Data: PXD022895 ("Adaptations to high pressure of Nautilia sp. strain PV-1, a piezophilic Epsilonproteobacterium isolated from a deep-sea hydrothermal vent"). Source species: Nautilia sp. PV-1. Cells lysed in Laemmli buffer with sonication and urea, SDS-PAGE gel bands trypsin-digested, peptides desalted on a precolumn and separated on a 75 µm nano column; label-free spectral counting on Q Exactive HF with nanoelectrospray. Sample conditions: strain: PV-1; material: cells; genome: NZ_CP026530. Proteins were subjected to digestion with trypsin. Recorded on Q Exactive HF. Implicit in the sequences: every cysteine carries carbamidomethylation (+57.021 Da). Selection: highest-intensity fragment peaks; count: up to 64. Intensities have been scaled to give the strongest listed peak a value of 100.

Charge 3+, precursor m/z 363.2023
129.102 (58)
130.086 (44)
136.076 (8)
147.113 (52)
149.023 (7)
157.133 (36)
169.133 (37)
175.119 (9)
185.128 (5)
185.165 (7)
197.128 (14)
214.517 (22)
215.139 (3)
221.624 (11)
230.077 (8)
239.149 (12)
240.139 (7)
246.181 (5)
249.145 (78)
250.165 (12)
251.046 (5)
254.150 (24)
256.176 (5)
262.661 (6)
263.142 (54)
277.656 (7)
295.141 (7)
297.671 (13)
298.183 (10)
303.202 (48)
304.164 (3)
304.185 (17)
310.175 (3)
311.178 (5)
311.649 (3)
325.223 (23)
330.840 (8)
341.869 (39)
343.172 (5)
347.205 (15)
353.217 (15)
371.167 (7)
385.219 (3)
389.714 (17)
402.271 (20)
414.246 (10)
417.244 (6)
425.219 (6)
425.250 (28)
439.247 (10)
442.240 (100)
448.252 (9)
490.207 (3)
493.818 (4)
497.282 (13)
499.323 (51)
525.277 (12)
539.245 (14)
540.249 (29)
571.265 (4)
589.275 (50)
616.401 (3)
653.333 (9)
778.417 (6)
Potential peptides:
1. VREGM[Oxidation]PVGVK (0.99)
Modifications: oxidation on M5; Backbone bonds with an ion: 8 of 9; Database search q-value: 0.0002; Protein match: Large ribosomal subunit protein uL5 (rplE, B9L6M1); Position in protein: 79-88; Observed mass: 1086.585 Da; Order not shown by the fragments: V1-R2
Fragment assignments:
129.102 (58) y(1)-H2O
130.086 (44) y(1)-NH3
136.076 (8) unknown
147.113 (52) y(1)
149.023 (7) unknown
157.133 (36) unknown
169.133 (37) unknown
175.119 (9) unknown
185.128 (5) unknown
185.165 (7) unknown
197.128 (14) unknown
214.517 (22) unknown
215.139 (3) unknown
221.624 (11) b(4)++
230.077 (8) unknown
239.149 (12) b(2)-NH3
240.139 (7) unknown
246.181 (5) y(2)
249.145 (78) unknown
250.165 (12) y(5)++
251.046 (5) unknown
254.150 (24) internal-PVG
256.176 (5) b(2)
262.661 (6) unknown
263.142 (54) unknown
277.656 (7) unknown
295.141 (7) b(5)++
297.671 (13) unknown
298.183 (10) unknown
303.202 (48) y(3)
304.164 (3) unknown
304.185 (17) unknown
310.175 (3) unknown
311.178 (5) unknown
311.649 (3) unknown
325.223 (23) unknown
330.840 (8) unknown
341.869 (39) p-CH4SO+++
343.172 (5) internal-REG
347.205 (15) unknown
353.217 (15) internal-PVGV
371.167 (7) unknown
385.219 (3) b(3)
389.714 (17) unknown
402.271 (20) y(4)
414.246 (10) a(4)
417.244 (6) unknown
425.219 (6) unknown
425.250 (28) unknown
439.247 (10) unknown
442.240 (100) b(4)
448.252 (9) unknown
490.207 (3) internal-REGM[Oxidation]
493.818 (4) unknown
497.282 (13) unknown
499.323 (51) y(5)
525.277 (12) b(5)-CH4SO
539.245 (14) unknown
540.249 (29) unknown
571.265 (4) b(5)-H2O
589.275 (50) b(5)
616.401 (3) unknown
653.333 (9) unknown
778.417 (6) b(8)-CH4SO